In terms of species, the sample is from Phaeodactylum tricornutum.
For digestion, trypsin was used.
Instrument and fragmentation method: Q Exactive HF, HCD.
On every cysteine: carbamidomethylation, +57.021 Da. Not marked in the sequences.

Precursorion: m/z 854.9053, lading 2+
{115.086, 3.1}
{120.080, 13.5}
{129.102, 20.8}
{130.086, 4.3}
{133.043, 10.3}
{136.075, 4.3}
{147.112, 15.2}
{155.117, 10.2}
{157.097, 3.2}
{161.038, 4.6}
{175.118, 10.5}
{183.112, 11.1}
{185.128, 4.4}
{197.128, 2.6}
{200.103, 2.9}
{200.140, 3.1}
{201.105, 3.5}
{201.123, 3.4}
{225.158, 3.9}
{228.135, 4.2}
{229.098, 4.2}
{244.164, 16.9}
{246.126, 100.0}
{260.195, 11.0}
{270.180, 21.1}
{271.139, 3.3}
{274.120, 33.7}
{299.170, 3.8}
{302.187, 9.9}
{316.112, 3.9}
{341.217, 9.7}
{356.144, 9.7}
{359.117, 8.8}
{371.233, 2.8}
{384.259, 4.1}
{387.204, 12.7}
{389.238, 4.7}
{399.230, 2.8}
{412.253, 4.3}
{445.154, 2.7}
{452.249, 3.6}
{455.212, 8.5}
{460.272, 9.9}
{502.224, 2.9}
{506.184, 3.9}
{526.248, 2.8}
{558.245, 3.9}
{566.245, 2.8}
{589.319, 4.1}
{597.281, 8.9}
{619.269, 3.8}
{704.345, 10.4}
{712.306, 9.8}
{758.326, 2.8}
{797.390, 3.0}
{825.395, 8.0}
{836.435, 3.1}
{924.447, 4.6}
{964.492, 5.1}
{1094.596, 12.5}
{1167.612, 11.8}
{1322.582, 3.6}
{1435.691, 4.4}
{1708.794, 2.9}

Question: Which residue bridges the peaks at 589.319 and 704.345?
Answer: With a residue mass of 115.027, aspartate (D) matches the gap of 115.026.

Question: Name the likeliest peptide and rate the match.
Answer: CLLDNEFIDEAEIK
Match probability: 0.99

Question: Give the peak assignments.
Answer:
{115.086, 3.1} ?
{120.080, 13.5} immonium F
{129.102, 20.8} y1-H2O
{130.086, 4.3} y1-NH3
{133.043, 10.3} a1
{136.075, 4.3} ?
{147.112, 15.2} y1
{155.117, 10.2} ?
{157.097, 3.2} ?
{161.038, 4.6} ?
{175.118, 10.5} ?
{183.112, 11.1} ?
{185.128, 4.4} ?
{197.128, 2.6} ?
{200.103, 2.9} ?
{200.140, 3.1} ?
{201.105, 3.5} ?
{201.123, 3.4} ?
{225.158, 3.9} ?
{228.135, 4.2} ?
{229.098, 4.2} ?
{244.164, 16.9} ?
{246.126, 100.0} a2
{260.195, 11.0} y2
{270.180, 21.1} ?
{271.139, 3.3} ?
{274.120, 33.7} b2
{299.170, 3.8} ?
{302.187, 9.9} ?
{316.112, 3.9} internal-DEA
{341.217, 9.7} ?
{356.144, 9.7} ?
{359.117, 8.8} internal-DNE
{371.233, 2.8} y3-H2O
{384.259, 4.1} ?
{387.204, 12.7} b3
{389.238, 4.7} y3
{399.230, 2.8} ?
{412.253, 4.3} ?
{445.154, 2.7} internal-DEAE
{452.249, 3.6} ?
{455.212, 8.5} ?
{460.272, 9.9} y4
{502.224, 2.9} b4
{506.184, 3.9} internal-DNEF
{526.248, 2.8} ?
{558.245, 3.9} ?
{566.245, 2.8} ?
{589.319, 4.1} y5
{597.281, 8.9} ?
{619.269, 3.8} ?
{704.345, 10.4} y6
{712.306, 9.8} ?
{758.326, 2.8} ?
{797.390, 3.0} ?
{825.395, 8.0} ?
{836.435, 3.1} ?
{924.447, 4.6} ?
{964.492, 5.1} y8
{1094.596, 12.5} ?
{1167.612, 11.8} ?
{1322.582, 3.6} ?
{1435.691, 4.4} y12
{1708.794, 2.9} precursor

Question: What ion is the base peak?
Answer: That's a2 at m/z 246.126, in other words the first 2 residues (CL), charge 1+, minus CO.

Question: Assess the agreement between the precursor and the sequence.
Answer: That is an error of -3.8 ppm, since the calculated m/z is 854.9086.